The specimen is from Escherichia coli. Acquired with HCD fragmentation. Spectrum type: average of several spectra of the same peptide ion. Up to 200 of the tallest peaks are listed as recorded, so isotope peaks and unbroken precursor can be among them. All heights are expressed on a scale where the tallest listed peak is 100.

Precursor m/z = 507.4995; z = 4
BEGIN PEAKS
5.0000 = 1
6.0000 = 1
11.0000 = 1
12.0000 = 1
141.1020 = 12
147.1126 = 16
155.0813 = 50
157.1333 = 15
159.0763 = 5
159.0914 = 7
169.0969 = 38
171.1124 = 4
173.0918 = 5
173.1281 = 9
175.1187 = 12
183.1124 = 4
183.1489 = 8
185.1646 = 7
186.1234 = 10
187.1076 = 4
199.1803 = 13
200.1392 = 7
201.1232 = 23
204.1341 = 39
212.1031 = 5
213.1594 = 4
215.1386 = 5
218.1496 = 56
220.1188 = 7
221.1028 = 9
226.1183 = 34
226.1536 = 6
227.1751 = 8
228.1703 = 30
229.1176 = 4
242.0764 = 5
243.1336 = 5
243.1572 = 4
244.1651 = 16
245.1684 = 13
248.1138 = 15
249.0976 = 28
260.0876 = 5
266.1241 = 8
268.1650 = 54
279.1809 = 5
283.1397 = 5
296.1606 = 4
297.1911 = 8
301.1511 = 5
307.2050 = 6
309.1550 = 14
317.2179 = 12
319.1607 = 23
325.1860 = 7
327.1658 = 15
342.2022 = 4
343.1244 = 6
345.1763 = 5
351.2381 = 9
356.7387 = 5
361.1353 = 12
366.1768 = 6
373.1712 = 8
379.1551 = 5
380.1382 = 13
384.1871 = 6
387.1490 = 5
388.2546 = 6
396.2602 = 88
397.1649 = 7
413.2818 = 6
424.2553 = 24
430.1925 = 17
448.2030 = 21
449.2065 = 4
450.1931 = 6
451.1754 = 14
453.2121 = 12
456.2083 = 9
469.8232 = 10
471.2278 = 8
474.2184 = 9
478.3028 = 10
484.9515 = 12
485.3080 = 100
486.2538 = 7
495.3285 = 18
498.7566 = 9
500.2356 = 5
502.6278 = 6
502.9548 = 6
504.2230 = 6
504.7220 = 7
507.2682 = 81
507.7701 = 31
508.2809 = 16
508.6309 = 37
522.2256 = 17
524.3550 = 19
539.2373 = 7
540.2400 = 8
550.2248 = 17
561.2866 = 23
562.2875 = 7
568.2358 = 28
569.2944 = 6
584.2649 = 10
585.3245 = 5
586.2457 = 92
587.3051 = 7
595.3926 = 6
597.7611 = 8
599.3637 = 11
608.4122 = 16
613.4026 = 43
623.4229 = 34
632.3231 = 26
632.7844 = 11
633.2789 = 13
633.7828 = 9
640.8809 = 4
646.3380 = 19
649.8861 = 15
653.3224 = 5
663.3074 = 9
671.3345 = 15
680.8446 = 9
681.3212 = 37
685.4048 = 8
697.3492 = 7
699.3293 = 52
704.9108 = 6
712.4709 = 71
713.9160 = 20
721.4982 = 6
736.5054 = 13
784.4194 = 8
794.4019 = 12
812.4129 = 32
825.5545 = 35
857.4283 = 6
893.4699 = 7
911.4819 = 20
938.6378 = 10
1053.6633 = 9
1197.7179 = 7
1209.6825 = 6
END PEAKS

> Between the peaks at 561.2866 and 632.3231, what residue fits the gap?
Gap of 71.0365 observed, consistent with residue mass 71.0371 for alanine (A).

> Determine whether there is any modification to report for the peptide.
None to report.

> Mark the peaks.
147.1126,y1 +K
204.1341,y2 +G
319.1607,y3 +D
448.2030,y4 +E
561.2866,y5 +L
632.3231,y6 +A
680.8446,y12^2+
266.1241,b2 +QH
397.1649,b3 +M
539.2373,b5 +AA
186.1234,y2-18
187.1076,y2-17
301.1511,y3-18
430.1925,y4-18
248.1138,b2-18
249.0976,b2-17
379.1551,b3-18
380.1382,b3-17
450.1931,b4-18
451.1754,b4-17
504.2230,b9-18^2+
504.7220,b9-17^2+
597.7611,b10-17^2+
632.7844,b11-18^2+
633.2789,b11-17^2+
159.0914,Imm-W
449.2065,y4 isotope
562.2875,y5 isotope
633.7828,b11-17^2+ isotope

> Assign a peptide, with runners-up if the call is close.
QHMAAQSDRWALALEDGK
Assignment confidence: 99%
Runners-up: none close

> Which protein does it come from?
Molybdopterin synthase sulfur carrier subunit (moaD, P30748), residues 33 to 50.

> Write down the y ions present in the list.
y1, y2, y3, y4, y5, y6 and y12.

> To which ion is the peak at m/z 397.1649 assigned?
What appears at m/z 397.1649 is b3, namely the first 3 residues (QHM), charge 1+.